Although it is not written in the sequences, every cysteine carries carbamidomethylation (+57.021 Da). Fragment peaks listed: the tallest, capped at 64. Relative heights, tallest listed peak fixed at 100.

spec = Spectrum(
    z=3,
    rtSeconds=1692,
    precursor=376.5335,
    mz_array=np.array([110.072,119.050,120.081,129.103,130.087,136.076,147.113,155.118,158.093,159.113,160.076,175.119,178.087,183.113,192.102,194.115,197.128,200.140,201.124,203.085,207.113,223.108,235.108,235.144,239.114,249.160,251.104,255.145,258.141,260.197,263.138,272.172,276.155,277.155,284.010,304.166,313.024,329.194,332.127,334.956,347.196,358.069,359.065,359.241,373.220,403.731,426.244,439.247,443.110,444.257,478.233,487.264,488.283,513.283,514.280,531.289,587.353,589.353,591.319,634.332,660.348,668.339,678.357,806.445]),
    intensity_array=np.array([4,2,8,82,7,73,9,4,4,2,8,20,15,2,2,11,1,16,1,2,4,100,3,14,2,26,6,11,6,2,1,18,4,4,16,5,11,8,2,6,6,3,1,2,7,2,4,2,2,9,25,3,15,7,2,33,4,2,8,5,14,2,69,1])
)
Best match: SYAKFSATPR
Probability: 99%
Mass error: +1.4 ppm | Intensity explained: 55% | Bond coverage: 8 of 9 | Taxon: Homo sapiens
Annotated peaks: [(175.119, "y1"), (272.172, "y2"), (373.220, "y3"), (444.257, "y4"), (531.289, "y5"), (678.357, "y6"), (403.731, "y7 2+"), (439.247, "y8 2+"), (251.104, "b2"), (158.093, "y1-NH3"), (255.145, "y2-NH3"), (426.244, "y4-H2O"), (513.283, "y5-H2O"), (660.348, "y6-H2O"), (223.108, "a2"), (200.140, "internal AK"), (207.113, "internal YA-CO"), (235.108, "internal YA"), (120.081, "imm(F)"), (136.076, "imm(Y)")]

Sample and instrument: Sample from Homo sapiens. The digest was prepared with trypsin. The fragments were produced by HCD.